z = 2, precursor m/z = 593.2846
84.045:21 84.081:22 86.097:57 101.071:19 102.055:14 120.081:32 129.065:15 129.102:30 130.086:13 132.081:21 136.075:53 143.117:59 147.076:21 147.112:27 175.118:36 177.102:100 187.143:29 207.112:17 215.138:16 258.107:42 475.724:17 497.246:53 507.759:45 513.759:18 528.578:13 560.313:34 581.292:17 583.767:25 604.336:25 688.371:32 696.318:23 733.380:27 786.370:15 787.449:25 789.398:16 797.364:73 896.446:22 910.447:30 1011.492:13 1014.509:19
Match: SSTLTDEGFTK
Confidence: 0.99
Modifications: none
Molecular formula: C50H80N12O21
Calculated mass: 1184.5561 Da
Mass error: -1.2 ppm
Explained intensity: 41%
Backbone bonds with an ion: 6 of 10
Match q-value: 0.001
Measured neutral mass: 1184.555 Da
Fragment annotation: y1 147.112 | y5 581.292 | y6 696.318 | y7 797.364 | y8 910.447 | y9 1011.492 | y1-H2O 129.102 | y1-NH3 130.086 | y9-H2O 2+ 497.246 | b3-H2O 258.107 | a2 147.076 | immonium E-H2O 84.045 | immonium K-NH3 84.081 | immonium L/I 86.097 | immonium E 102.055 | immonium F 120.081

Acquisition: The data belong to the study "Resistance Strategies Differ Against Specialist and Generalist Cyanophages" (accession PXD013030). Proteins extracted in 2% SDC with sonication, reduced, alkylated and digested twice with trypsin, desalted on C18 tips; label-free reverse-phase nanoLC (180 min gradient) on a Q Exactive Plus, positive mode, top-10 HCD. Recorded for this sample: organism: Synechococcus; treatment: cyanophage infection. Proteolytic enzyme: trypsin. Precursor fragmentation: HCD.